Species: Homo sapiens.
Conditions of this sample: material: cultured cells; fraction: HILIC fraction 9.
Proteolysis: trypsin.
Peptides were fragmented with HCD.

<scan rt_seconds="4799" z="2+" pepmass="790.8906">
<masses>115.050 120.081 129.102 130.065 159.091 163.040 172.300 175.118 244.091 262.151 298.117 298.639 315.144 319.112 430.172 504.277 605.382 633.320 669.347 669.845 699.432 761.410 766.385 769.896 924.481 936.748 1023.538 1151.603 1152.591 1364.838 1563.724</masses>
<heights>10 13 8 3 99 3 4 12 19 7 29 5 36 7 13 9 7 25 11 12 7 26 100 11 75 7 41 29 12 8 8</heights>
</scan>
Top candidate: [Carbamyl]-AEWQVYKEEISR
Match probability: 0.99
Modifications: carbamylation on the N-terminus | Precursor mass error: +2.3 ppm | Cleavages seen: 10 of 11 | Protein: Transcription factor A, mitochondrial (TFAM, Q00059) | Protein positions: 105-116
Marked peaks:
ion	m/z
y1	175.118
y2	262.151
y4	504.277
y5	633.320
y6	761.410
y7	924.481
y8	1023.538
y9	1151.603
y10(2+)	669.347
b1	115.050
b2	244.091
b3	430.172
int(WQ)	315.144
Imm-W	159.091
y10(2+) M+1	669.845